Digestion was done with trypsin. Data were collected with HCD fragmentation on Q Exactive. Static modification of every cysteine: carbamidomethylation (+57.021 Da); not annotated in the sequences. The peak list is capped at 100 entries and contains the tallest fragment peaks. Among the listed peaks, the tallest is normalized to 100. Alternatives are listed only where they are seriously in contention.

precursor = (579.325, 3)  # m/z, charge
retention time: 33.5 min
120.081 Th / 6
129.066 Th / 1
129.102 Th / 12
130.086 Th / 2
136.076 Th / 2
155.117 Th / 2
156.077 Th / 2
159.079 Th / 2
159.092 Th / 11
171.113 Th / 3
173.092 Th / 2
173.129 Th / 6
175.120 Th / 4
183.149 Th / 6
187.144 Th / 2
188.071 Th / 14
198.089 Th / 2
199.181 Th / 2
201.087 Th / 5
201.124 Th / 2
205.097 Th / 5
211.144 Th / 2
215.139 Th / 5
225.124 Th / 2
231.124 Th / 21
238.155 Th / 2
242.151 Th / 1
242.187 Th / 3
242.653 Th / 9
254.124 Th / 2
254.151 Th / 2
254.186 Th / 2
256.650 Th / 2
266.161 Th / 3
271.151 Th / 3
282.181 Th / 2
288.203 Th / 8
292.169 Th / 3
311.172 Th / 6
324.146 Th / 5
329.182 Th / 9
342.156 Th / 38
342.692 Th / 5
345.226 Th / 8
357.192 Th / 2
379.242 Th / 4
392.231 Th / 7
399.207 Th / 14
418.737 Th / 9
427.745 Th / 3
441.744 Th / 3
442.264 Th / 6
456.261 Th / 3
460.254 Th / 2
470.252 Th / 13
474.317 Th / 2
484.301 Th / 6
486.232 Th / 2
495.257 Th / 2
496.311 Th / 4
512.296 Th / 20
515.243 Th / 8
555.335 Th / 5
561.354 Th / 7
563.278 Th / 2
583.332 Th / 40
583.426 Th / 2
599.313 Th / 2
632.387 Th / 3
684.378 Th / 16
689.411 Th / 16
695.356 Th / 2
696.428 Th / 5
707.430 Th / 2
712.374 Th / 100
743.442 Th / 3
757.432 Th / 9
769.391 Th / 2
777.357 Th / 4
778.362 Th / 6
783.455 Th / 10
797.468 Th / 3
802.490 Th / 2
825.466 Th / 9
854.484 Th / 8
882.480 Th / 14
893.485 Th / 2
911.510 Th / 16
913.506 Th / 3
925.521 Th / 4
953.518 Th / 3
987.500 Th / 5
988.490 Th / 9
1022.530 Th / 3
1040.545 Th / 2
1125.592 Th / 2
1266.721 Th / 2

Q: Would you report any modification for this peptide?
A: The answer is no.

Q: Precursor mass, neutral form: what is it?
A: 1734.953 Da, which is the difference m/z − 1.00728 multiplied by 3.

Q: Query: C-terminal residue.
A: W (tryptophan).

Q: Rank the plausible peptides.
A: NRQIAEIGASLIKHW
ID confidence: secure, 99%

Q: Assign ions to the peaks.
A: int GA at 129.066 | int AS at 159.079 | immonium W at 159.092 | int IG at 171.113 | int AE-CO at 173.092 | int SL-CO at 173.129 | int AE at 201.087 | int SL at 201.124 | y1 at 205.097 | int QI at 242.151 | int IK at 242.187 | b2-NH3 at 254.124 | b4 2+ at 256.650 | int KH at 266.161 | b2 at 271.151 | b5 2+ at 292.169 | y2-H2O at 324.146 | int IGAS at 329.182 | y2 at 342.156 | y6 2+ at 392.231 | b3 at 399.207 | y7-H2O 2+ at 418.737 | y7 2+ at 427.745 | b8 2+ at 441.744 | y8 2+ at 456.261 | y3 at 470.252 | a4 at 484.301 | b4 at 512.296 | a5 at 555.335 | b5 at 583.332 | a6 at 684.378 | b6-NH3 at 695.356 | y5 at 696.428 | b6 at 712.374 | b14-H2O 2+ at 757.432 | y6 at 783.455 | a7 at 797.468 | b7 at 825.466 | y7 at 854.484 | b8 at 882.480 | y8-H2O at 893.485 | y8 at 911.510 | a9 at 925.521 | b9 at 953.518 | b10-H2O at 1022.530 | b10 at 1040.545 | b12 at 1266.721

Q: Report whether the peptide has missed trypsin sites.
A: Yes, 2: after R2 and K13.

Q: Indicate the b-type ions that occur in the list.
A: b2, b3, b4, b5, b6, b7, b8, b9, b10 and b12.